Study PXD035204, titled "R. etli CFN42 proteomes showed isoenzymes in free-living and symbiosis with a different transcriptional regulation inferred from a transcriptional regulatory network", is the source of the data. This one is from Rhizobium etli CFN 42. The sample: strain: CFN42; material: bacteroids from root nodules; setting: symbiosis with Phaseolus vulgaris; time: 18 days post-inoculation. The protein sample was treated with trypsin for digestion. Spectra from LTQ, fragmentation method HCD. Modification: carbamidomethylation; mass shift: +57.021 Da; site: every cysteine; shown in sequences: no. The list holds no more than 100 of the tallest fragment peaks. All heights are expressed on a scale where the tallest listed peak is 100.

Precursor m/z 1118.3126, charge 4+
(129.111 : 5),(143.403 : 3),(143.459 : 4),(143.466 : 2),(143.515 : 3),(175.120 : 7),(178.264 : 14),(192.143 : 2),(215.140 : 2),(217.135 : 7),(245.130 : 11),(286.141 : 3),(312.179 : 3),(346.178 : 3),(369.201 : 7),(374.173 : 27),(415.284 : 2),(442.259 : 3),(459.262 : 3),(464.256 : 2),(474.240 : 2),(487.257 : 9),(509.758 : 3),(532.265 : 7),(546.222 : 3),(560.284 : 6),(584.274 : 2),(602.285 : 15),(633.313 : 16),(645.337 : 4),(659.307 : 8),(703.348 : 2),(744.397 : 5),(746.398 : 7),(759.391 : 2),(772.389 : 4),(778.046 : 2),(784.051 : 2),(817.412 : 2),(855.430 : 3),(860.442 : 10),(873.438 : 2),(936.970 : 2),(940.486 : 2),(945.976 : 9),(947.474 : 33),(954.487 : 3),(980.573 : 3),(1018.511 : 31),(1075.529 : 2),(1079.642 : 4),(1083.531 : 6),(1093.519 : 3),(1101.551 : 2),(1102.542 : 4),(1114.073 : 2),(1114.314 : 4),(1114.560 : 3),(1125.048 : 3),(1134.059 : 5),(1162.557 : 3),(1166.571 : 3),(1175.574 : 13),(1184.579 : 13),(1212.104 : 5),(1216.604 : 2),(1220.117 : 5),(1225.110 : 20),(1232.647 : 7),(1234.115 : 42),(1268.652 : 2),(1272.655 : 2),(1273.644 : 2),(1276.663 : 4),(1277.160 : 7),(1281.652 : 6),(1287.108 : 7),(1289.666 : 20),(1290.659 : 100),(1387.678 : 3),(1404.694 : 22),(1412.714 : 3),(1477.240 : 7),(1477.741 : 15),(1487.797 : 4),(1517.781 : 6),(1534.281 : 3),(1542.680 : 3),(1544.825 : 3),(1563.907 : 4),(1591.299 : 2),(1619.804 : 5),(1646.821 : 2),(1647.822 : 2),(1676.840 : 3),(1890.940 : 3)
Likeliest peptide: WVRPLQSIVCTFGPEHEETTVIPFEIDGITASNITYGHR
Certainty: firm
Formula: C201H305N53O61S | Calculated mass: 4469.2114 Da | Explained intensity: 81% | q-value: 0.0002 | Organism: Rhizobium etli | Order not fixed by the main ion series: W1-R3, P4-I8, C10-F12, P14-H16, P23-F24
Interpreted peaks: 175.120 = y1 | 215.140 = int. IT | 217.135 = int. PF-CO | 245.130 = int. PF | 286.141 = int. IDG | 312.179 = y2 | 369.201 = y3 | 374.173 = int. PFE | 442.259 = b3 | 474.240 = y8^2+ | 487.257 = int. IPFE | 509.758 = y9^2+ | 532.265 = y4 | 560.284 = y10^2+ | 602.285 = int. PFEID | 633.313 = y5 | 645.337 = y12^2+ | 659.307 = int. PFEIDG | 744.397 = b12^2+ | 746.398 = y6 | 759.391 = y14^2+ | 860.442 = y7 | 936.970 = y17-H2O^2+ | 945.976 = y17^2+ | 947.474 = y8 | 954.487 = b16^2+ | 980.573 = b8 | 1018.511 = y9 | 1079.642 = b9 | 1083.531 = b18^2+ | 1101.551 = y10-H2O | 1102.542 = y10-NH3 | 1125.048 = b19-H2O^2+ | 1134.059 = b19^2+ | 1175.574 = b20-H2O^2+ | 1184.579 = b20^2+ | 1225.110 = b21-H2O^2+ | 1232.647 = y11 | 1234.115 = b21^2+ | 1281.652 = b22-H2O^2+ | 1289.666 = y12 | 1290.659 = b22^2+ | 1387.678 = y13-NH3 | 1404.694 = y13 | 1412.714 = b24^2+ | 1477.240 = b25^2+ | 1477.741 = b25^2+ iso1 | 1487.797 = b12 | 1517.781 = y14 | 1544.825 = b13 | 1591.299 = b27^2+ | 1619.804 = b28^2+ | 1646.821 = y15 | 1647.822 = y15 iso1 | 1890.940 = y17